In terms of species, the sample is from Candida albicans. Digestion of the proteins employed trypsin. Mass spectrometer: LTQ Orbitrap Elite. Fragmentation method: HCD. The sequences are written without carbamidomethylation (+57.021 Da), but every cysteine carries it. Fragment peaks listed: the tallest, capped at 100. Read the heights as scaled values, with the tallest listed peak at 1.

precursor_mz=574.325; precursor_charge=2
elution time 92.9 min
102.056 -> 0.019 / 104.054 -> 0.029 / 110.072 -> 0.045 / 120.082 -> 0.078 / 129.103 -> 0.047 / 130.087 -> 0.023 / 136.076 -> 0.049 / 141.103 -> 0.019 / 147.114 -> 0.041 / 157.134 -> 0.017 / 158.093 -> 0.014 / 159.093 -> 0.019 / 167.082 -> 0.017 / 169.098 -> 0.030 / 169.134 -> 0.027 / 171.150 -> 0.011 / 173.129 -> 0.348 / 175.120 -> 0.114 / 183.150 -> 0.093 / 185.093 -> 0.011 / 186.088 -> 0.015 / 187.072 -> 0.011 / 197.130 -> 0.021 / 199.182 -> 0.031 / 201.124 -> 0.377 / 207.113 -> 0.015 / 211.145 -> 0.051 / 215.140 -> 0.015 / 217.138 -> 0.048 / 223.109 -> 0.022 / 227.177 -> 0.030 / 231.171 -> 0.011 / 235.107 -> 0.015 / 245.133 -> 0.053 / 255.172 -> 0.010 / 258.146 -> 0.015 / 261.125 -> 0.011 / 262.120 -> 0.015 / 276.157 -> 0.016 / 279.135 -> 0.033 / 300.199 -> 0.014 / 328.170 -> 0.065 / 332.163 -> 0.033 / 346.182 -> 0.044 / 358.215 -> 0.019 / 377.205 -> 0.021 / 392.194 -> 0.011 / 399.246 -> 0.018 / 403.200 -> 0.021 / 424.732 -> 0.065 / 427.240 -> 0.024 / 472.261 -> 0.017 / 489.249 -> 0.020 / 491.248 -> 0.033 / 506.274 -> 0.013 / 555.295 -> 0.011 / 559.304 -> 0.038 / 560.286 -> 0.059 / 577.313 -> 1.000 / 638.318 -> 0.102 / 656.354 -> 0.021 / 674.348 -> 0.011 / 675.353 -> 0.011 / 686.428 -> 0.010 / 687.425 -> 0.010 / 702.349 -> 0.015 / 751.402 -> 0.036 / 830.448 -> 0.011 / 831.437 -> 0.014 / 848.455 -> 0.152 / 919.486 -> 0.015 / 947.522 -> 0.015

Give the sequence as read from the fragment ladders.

With m/z 574.325 and charge 2+, the precursor has a neutral mass of 1146.635 Da.

Reading the y ions from the C-terminus, with water plus a proton (19.018) as the start:
y1 147.114: +128.096 = K
y2 276.157: +129.043 = E
y3 377.205: +101.048 = T
y4 491.248: +114.043 = N
y5 638.318: +147.070 = F
y6 751.402: +113.084 = L/I
y7 848.455: +97.053 = P
y8 947.522: +99.067 = V
MH+ - last y ion: 200.12 = possibly L/I + S, or T + V

Sequence with mass gaps: <gap 200.12>VPLFNTEK. Any L could be I.

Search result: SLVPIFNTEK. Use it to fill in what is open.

SL accounts for the 200.12 gap (calc. 200.116).
Its calculated mass is 1146.628 Da, and the precursor gives 1146.635.

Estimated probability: 0.99
Ions assigned: 102.056 immonium E | 120.082 immonium F | 129.103 y1-H2O | 130.087 y1-NH3 | 147.114 y1 | 173.129 a2 | 201.124 b2 | 258.146 y2-H2O | 276.157 y2 | 358.215 PIF internal | 377.205 y3 | 424.732 y7++ | 472.261 PIFN internal | 491.248 y4 | 638.318 y5 | 702.349 PIFNTE internal | 751.402 y6 | 830.448 y7-H2O | 831.437 y7-NH3 | 848.455 y7 | 947.522 y8